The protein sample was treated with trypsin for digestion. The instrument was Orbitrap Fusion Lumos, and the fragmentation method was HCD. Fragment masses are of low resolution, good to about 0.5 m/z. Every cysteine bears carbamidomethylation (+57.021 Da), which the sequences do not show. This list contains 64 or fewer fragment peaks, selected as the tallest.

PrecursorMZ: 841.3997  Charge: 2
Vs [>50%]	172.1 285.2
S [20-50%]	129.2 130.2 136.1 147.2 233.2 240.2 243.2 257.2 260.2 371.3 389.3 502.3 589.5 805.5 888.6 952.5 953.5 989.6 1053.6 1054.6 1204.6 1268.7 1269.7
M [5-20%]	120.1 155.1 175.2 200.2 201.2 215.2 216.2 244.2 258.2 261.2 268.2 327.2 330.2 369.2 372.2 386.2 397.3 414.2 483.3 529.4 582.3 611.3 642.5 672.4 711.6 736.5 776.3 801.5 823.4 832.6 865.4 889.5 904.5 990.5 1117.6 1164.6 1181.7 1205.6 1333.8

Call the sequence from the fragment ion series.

The 2+ precursor at m/z 841.3997 corresponds to a neutral mass of 1680.785 Da.

y-ion series, C-terminus onward, starting at 19.018 (water plus a proton):
y1 147.2: +128.2 = K/Q
y2 260.2: +113.0 = L/I
y3 389.3: +129.1 = E
y4 502.3: +113.0 = L/I
y5 589.5: +87.2 = S
y6 736.5: +147.0 = maybe F, or M(+15.99)
y7 865.4: +128.9 = E
y8 952.5: +87.1 = S
y9 1053.6: +101.1 = T
y10 1181.7: +128.1 = K/Q
y11 1268.7: +87.0 = S
Subtract the last y ion from the whole peptide (MH+): 413.1 = an open gap

Reading from the N-terminal end, the b series starts at a proton (1.007):
b2 172.1: +171.1 = a gap that could be G + N
b3 285.2: +113.1 = L/I
b4 414.2: +129.0 = E

Reading, N- to C-terminus: <gap 171.1>LES(K/Q)TSE<gap 147.0>SLEL(K/Q) (unresolved stretches are given as masses). Leu and Ile weigh the same, so both are written L.

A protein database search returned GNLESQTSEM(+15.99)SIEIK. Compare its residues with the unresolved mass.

Gap 171.1 -> GN (171.064)
Gap 147.0 -> M(+15.99) (147.035)
The whole peptide comes to 1680.788 Da, against 1680.785 measured.

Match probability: 99%
Assignments:
m/z 129.2: y1-H2O+
m/z 147.2: y1+
m/z 155.1: b2-NH3+
m/z 172.1: b2+
m/z 243.2: y2-NH3+
m/z 257.2: a3+
m/z 260.2: y2+
m/z 268.2: b3-NH3+
m/z 285.2: b3+
m/z 371.3: y3-H2O+
m/z 386.2: a4+
m/z 389.3: y3+
m/z 397.3: b4-NH3+
m/z 414.2: b4+
m/z 483.3: b5-H2O+
m/z 502.3: y4+
m/z 589.5: y5+
m/z 611.3: b6-H2O+
m/z 736.5: y6+
m/z 832.6: precursor-H2O++
m/z 865.4: y7+
m/z 952.5: y8+
m/z 953.5: y8+ 13C
m/z 1053.6: y9+
m/z 1054.6: y9+ 13C
m/z 1164.6: y10-NH3+
m/z 1181.7: y10+
m/z 1268.7: y11+
m/z 1269.7: y11+ 13C